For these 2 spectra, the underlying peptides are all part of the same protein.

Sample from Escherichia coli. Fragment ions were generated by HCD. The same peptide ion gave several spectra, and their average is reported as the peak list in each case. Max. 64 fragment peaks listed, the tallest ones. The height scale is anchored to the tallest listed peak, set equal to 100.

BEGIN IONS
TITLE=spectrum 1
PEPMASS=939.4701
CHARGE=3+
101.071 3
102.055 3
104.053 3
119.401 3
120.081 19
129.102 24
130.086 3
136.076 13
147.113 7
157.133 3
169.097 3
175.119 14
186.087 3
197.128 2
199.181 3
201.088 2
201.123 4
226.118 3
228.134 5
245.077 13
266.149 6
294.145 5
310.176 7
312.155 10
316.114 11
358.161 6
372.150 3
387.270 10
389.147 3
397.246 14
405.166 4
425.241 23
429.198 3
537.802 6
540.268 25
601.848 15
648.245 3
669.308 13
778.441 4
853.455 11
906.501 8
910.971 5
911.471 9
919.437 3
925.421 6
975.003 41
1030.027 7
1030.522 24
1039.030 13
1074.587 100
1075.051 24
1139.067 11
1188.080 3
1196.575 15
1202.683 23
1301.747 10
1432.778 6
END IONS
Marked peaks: 1074.587: y10; 975.003: y18²⁺; 540.268: b5; 1030.522: y19-NH3²⁺; 425.241: b4; 1202.683: y11; 1196.575: y22²⁺; 601.848: y11²⁺; 175.119: y1; 397.246: a4; 245.077: internal DE; 136.076: imm(Y); 669.308: b6; 1039.030: y19²⁺; 1139.067: y21²⁺; 853.455: y15²⁺; 316.114: internal DEA; 1301.747: y12; 312.155: b3; 387.270: y3; 911.471: y16²⁺ M+1; 906.501: y8; 1030.027: y19-H2O²⁺; 925.421: b9; 358.161: internal LDE; 537.802: y10²⁺; 1432.778: y13; 910.971: y16²⁺; 294.145: b3-H2O; 201.123: internal SL; 778.441: y6; 405.166: internal C[Carbamidomethyl]LM; 101.071: imm(Q); 1188.080: y22-NH3²⁺; 102.055: imm(E); 186.087: internal QG; 389.147: internal DC[Carbamidomethyl]L; 169.097: internal PA; 372.150: internal QGAD; 429.198: internal LDEA; 226.118: internal PAG; 104.053: imm(M); 201.088: internal EA
Leading candidate: E[Glu->pyro-Glu]SLLDEAQGADC[Carbamidomethyl]LMVKPAGAYLDIVR
Probability correct: 99%
Also possible: none in contention

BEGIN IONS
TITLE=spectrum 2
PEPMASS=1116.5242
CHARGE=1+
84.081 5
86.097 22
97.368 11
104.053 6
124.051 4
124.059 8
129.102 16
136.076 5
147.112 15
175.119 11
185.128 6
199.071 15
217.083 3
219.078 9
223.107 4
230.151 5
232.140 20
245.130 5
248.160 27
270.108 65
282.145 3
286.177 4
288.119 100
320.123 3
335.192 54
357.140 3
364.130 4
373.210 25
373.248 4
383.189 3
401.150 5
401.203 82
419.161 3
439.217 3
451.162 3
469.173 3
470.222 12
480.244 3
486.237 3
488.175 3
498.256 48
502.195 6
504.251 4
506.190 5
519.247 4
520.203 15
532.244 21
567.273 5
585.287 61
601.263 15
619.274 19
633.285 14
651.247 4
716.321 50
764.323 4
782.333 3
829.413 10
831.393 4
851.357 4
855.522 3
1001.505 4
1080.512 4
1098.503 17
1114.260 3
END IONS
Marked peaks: 288.119: b3; 401.203: b4; 585.287: y5; 335.192: y3; 716.321: y6; 498.256: y4; 248.160: y2; 373.210: a4; 86.097: imm(L/I); 532.244: b5; 619.274: b6; 1098.503: parent-H2O; 129.102: y1-H2O; 147.112: y1; 601.263: b6-H2O; 829.413: y7; 219.078: internal MS; 104.053: imm(M); 185.128: internal AI; 84.081: imm(K-NH3); 567.273: y5-H2O; 136.076: imm(Y); 245.130: internal IM; 230.151: y2-H2O; 1001.505: y9; 764.323: b7-H2O; 851.357: b8-H2O; 286.177: internal TAI; 504.251: a5; 469.173: internal MSYS; 217.083: b2; 782.333: b7; 480.244: y4-H2O
Leading candidate: DTAIMSYSTK
Probability correct: 99%
Also possible: none in contention

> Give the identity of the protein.
Delta-aminolevulinic acid dehydratase (hemB, P0ACB2).

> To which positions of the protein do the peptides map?
DTAIMSYSTK (186-195), ESLLDEAQGADCLMVKPAGAYLDIVR (232-257).

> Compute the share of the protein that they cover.
11% coverage, from 36 of 324 residues.